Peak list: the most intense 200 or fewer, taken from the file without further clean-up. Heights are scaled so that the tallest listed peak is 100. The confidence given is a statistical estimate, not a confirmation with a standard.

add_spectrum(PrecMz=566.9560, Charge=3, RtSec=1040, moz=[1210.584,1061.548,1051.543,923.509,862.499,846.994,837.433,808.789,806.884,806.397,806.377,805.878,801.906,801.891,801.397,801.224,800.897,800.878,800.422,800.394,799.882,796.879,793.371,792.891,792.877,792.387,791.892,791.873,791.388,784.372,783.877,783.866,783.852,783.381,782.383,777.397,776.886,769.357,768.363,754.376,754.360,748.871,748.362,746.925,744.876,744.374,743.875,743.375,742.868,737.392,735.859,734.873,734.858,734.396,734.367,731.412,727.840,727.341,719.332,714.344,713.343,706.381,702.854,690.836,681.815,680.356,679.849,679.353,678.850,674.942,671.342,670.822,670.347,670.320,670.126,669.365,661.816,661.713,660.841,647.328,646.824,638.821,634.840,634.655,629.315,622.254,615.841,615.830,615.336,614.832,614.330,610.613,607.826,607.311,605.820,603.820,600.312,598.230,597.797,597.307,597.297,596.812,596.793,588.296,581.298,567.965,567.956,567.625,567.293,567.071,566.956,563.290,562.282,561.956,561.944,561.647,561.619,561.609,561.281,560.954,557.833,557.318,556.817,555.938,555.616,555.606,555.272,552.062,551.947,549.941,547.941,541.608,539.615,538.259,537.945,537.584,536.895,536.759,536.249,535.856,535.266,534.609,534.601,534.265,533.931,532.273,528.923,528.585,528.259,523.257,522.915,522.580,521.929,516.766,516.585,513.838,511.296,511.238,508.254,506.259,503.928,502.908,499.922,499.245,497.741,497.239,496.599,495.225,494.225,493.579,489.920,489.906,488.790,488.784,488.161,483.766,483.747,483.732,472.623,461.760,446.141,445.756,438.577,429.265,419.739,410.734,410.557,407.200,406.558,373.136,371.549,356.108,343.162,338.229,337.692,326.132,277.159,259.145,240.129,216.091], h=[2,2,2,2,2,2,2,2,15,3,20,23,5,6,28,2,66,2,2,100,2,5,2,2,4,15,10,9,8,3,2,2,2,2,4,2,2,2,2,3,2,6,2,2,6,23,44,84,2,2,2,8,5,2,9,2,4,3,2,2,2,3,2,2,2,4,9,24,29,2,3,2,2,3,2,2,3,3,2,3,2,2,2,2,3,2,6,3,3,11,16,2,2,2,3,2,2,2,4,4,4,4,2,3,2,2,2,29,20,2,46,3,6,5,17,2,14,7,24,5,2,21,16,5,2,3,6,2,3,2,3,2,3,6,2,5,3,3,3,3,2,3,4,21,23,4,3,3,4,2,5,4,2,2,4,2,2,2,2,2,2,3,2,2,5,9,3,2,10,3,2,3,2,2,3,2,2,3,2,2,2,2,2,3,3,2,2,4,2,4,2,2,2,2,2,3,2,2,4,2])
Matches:
  VNEEDHLRVISMEK, 99%
Mods: none
Chemical formula: C71H119N21O25S
Calculated mass: 1697.8407 Da
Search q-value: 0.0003
Labelled peaks:
- 326.132: b3-NH3
- 343.162: b3
- 373.136: internal NEE
- 407.200: y3
- 488.161: internal NEED
- 494.225: y4
- 495.225: y4 M+1
- 497.239: b8++
- 497.741: b8++ M+1
- 533.931: y13+++
- 534.265: y13+++ M+1
- 534.601: y13+++ M+2
- 538.259: b9-NH3++
- 556.817: y9++
- 557.318: y9++ M+1
- 560.954: parent-H2O+++
- 561.281: parent-NH3+++
- 561.619: parent-NH3+++ M+1
- 561.956: parent-NH3+++ M+2
- 566.956: parent+++
- 567.293: parent+++ M+1
- 567.625: parent+++ M+2
- 567.956: parent+++ M+3
- 605.820: y10-NH3++
- 607.311: y5
- 614.330: y10++
- 614.832: y10++ M+1
- 615.336: y10++ M+2
- 678.850: y11++
- 679.353: y11++ M+1
- 679.849: y11++ M+2
- 680.356: y11++ M+3
- 706.381: y6
- 734.367: y12-H2O++
- 734.858: y12-NH3++
- 734.873: y12-H2O++ M+1
- 743.375: y12++
- 743.875: y12++ M+1
- 744.374: y12++ M+2
- 744.876: y12++ M+3
- 768.363: b13-NH3++
- 791.388: y13-H2O++
- 791.873: y13-NH3++
- 791.892: y13-H2O++ M+1
- 792.387: y13-H2O++ M+2
- 792.891: y13-H2O++ M+3
- 800.394: y13++
- 800.897: y13++ M+1
- 801.397: y13++ M+2

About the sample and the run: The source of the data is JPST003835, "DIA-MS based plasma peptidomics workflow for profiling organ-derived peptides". Sample species: Mus musculus. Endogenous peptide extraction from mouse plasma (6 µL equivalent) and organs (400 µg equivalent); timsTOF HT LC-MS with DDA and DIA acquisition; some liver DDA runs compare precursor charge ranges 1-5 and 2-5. Sample details: material: muscle; extract: endogenous peptide extract. The workflow contained no protease digestion step. The peptides were measured on timsTOF HT.